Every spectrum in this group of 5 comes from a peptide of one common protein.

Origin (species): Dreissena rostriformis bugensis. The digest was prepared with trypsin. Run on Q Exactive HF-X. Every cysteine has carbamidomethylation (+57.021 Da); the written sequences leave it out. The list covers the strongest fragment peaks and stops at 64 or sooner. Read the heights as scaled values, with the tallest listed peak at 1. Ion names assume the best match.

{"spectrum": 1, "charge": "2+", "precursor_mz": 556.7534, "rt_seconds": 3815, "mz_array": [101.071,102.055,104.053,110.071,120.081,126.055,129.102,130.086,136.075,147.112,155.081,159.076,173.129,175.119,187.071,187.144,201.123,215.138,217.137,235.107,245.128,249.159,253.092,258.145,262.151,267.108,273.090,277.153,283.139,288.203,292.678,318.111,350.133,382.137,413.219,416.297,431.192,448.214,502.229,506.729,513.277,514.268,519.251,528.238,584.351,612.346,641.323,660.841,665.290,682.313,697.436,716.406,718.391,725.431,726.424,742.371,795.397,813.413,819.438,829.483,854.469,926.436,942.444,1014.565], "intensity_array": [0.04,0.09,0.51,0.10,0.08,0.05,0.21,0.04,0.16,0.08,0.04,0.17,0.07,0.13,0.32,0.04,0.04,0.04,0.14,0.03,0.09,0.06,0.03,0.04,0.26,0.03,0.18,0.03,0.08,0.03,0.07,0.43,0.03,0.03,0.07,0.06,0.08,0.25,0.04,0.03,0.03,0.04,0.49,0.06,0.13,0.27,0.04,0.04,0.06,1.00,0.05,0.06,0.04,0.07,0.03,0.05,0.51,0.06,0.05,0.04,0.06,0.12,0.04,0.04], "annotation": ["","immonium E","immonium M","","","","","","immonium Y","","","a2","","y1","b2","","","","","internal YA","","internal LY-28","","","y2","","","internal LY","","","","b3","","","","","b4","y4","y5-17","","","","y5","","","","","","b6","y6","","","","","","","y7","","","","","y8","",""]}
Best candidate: DAMLYAGESR
Probability correct: 99%
Other possibilities: none in contention
Probable co-eluting peptide: AIRDGVIEATIDHEK (3+, m/z 556.30): y1 = 147.112 | b5 = 513.277 | y4 = 528.238 | b6 = 612.346 | y5 = 641.323 | b7 = 725.431 | y6 = 742.371 | y7 = 813.413 | b8 = 854.469 | y8 = 942.444

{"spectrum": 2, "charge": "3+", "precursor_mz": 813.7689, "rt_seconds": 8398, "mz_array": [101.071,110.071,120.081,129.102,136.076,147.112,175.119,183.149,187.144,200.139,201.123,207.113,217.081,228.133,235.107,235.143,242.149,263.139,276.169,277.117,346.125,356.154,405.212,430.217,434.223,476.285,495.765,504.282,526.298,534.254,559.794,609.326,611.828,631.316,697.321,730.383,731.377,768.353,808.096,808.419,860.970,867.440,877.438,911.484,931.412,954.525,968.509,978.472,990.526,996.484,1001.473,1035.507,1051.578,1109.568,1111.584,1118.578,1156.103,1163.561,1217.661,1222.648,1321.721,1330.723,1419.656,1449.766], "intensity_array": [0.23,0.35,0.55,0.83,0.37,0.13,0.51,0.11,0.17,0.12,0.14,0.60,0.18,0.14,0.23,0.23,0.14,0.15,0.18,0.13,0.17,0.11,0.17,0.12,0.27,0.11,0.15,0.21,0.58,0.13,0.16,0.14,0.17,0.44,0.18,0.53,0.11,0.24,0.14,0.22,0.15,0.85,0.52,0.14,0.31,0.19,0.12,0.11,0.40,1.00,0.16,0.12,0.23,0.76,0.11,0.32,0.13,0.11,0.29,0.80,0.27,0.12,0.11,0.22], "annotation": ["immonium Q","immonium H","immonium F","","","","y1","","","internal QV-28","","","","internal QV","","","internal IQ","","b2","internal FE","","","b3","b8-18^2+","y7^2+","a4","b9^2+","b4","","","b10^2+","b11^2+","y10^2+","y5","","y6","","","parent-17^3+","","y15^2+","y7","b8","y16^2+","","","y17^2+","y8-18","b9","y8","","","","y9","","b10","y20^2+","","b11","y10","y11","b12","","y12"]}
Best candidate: KFEVNTSAIQVLIEHVNNLDR
Probability correct: 99%
Other possibilities: none in contention

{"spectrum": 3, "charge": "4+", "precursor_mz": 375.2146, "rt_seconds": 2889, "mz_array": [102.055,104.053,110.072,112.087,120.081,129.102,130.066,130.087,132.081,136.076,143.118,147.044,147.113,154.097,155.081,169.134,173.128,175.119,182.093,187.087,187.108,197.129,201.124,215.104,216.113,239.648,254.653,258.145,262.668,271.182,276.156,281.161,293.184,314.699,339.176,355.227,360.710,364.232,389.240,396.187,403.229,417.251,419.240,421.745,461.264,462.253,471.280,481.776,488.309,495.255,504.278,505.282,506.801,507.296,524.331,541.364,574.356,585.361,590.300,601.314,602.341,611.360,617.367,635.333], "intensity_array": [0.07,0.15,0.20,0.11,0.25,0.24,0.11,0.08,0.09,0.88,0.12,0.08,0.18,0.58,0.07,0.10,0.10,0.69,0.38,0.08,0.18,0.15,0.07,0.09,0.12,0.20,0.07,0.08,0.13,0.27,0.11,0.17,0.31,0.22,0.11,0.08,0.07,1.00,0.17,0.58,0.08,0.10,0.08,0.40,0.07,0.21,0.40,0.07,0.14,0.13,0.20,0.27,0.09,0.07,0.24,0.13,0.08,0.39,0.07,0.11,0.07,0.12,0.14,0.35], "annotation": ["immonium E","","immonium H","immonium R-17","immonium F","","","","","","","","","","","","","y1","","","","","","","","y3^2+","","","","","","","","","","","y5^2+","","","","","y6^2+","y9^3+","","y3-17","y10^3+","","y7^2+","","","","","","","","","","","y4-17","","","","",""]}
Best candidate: LERHELIEFRR
Probability correct: 90%
Other possibilities: VFKDLFYPVIEK (5%)
More than one peptide fits the precursor and some of the fragments.

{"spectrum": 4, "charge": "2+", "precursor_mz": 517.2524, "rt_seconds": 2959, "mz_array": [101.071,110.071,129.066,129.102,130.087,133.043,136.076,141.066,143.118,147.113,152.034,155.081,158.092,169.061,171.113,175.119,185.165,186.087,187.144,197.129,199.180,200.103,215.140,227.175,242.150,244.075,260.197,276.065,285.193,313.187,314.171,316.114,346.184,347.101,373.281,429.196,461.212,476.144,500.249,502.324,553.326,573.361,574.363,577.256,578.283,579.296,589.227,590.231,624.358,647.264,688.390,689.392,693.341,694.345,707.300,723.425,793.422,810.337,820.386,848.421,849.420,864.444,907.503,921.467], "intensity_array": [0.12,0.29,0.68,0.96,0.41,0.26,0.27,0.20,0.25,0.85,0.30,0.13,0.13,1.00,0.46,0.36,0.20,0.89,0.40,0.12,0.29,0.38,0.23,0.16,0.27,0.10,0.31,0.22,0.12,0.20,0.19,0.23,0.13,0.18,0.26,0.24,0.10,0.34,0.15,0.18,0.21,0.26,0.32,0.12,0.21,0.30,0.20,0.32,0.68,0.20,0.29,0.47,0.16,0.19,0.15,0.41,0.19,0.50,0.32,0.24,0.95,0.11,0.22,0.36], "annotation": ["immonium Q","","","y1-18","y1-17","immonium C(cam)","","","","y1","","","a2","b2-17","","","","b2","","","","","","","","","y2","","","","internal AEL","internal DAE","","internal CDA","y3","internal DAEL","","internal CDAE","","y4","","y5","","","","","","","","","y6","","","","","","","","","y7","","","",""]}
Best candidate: GQCDAELIK
Probability correct: 99%
Other possibilities: none in contention

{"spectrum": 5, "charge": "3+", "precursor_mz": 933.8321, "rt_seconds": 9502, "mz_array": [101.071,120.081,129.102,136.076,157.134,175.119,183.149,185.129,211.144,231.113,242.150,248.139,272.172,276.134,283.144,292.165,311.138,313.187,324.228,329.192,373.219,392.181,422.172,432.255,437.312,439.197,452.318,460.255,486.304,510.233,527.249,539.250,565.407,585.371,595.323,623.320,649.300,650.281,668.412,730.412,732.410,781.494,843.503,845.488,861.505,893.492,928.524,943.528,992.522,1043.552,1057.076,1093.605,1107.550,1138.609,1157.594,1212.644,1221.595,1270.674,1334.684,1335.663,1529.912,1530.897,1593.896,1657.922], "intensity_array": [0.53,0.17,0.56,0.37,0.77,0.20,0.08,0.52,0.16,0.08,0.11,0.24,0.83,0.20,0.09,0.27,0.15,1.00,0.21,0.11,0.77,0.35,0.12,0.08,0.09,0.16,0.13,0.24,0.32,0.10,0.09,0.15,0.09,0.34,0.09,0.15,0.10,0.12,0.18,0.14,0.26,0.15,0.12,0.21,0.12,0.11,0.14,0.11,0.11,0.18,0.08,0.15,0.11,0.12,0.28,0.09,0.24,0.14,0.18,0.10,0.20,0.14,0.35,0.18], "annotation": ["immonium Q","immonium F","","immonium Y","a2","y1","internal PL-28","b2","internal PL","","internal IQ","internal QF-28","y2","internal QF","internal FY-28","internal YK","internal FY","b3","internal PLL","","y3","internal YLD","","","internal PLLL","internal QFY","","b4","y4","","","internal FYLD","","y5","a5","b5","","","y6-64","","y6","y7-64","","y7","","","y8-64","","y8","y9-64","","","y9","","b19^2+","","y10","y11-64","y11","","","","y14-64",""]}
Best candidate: AIQFYLDYKPLLLNDM(+15.99)LM(+15.99)VLTPR
Probability correct: 99%
Other possibilities: none in contention

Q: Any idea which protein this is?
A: Clathrin heavy chain (DPMN_010657, A0A9D4N2J7, Dreissena polymorpha).

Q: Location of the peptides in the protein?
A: GQCDAELIK (226-234), KFEVNTSAIQVLIEHVNNLDR (376-396), AIQFYLDYKPLLLNDMLMVLTPR (709-731), LERHELIEFRR (801-811), DAMLYAGESR (838-847).

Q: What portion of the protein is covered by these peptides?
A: 8%, that is 74 of 974 residues.